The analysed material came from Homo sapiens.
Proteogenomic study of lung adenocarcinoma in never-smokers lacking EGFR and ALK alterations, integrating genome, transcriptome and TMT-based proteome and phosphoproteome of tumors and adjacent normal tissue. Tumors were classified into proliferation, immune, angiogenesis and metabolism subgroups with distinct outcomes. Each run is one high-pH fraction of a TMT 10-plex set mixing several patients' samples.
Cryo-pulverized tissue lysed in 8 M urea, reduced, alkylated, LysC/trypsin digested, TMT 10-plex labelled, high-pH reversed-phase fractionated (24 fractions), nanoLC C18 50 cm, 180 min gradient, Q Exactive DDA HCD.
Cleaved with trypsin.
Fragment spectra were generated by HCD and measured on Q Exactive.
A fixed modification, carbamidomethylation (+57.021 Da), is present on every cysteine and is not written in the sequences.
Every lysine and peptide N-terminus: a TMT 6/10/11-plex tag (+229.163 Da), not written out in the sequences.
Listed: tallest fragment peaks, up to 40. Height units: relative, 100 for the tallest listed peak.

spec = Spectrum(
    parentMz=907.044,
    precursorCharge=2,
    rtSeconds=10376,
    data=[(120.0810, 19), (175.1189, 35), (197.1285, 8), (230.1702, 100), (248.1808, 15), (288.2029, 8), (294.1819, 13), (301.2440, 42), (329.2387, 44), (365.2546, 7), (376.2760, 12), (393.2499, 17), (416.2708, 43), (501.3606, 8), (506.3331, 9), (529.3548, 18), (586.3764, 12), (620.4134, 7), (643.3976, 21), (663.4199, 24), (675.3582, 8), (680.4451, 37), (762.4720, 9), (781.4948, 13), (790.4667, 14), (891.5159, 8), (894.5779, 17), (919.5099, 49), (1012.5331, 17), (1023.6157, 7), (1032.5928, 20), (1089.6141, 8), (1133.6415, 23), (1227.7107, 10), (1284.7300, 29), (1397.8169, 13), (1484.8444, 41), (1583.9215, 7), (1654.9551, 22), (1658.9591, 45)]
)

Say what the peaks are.
175.1189 -> y1+ +R | 288.2029 -> y2+ +L | 680.4451 -> y6+ | 781.4948 -> y7+ +T | 894.5779 -> y8+ +I | 1023.6157 -> y9+ +E | 1227.7107 -> y11+ +GF | 1284.7300 -> y12+ +G | 1397.8169 -> y13+ +L | 1484.8444 -> y14+ +S | 329.2387 -> b1+ +V | 416.2708 -> b2+ +S | 529.3548 -> b3+ +L | 586.3764 -> b4+ +G | 643.3976 -> b5+ +G | 790.4667 -> b6+ +F | 919.5099 -> b7+ +E | 1032.5928 -> b8+ +I | 1133.6415 -> b9+ +T | 663.4199 -> y6-NH3+ | 301.2440 -> a1+ | 501.3606 -> a3+ | 762.4720 -> a6+ | 891.5159 -> a7+ | 197.1285 -> PV internal | 294.1819 -> PPV internal | 393.2499 -> PPVV internal | 506.3331 -> PPVVL internal | 120.0810 -> imm. F | 230.1702 -> tag ion

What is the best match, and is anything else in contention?
VSLGGFEITPPVVLR
Estimated confidence: 99%

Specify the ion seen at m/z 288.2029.
The ion observed at m/z 288.2029 is y2+. It represents the last 2 residues (LR), charge 1+.

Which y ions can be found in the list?
y1, y2, y6, y7, y8, y9, y11, y12, y13 and y14.